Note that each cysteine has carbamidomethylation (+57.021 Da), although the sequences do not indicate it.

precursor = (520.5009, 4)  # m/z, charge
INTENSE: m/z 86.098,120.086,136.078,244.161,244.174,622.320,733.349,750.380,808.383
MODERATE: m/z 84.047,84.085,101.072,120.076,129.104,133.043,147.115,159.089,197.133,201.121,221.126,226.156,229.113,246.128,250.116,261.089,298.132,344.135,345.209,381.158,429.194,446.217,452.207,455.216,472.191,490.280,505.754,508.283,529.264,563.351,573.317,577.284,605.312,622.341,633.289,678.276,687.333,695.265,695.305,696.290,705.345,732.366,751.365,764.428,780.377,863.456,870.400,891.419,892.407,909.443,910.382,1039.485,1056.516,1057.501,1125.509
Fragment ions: 147.115 -> y1 +K, 244.161 -> y2 +P, 345.209 -> y3 +T, 508.283 -> y4 +Y, 622.320 -> y5 +N, 750.380 -> y6 +Q, 863.456 -> y7 +I, 452.207 -> b3 +WQH, 808.383 -> b6 +NEI, 455.216 -> b7(2+) +T, 129.104 -> y1-H2O, 226.156 -> y2-H2O, 246.128 -> y4-NH3(2+), 732.366 -> y6-H2O, 733.349 -> y6-NH3, 678.276 -> b5-NH3, 891.419 -> b7-H2O, 892.407 -> b7-NH3, 446.217 -> b7-H2O(2+), 159.089 -> a1, 780.377 -> a6, 86.098 -> immonium L/I, 101.072 -> immonium Q, 133.043 -> immonium C(cam), 136.078 -> immonium Y
Rank 1: WQHNEITFCIQNYTPK [very high]
Modified residues: only the fixed ones; Formula: C94H135N25O27S; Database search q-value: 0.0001; Species: Homo sapiens; Measured neutral mass: 2077.974 Da; Residues whose order the peaks leave open: W1-H3, N4-I6, F8-C9

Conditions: In terms of species, the sample is from Homo sapiens. Proteins were digested with trypsin. The mass spectrometer used for acquisition was TripleTOF 5600.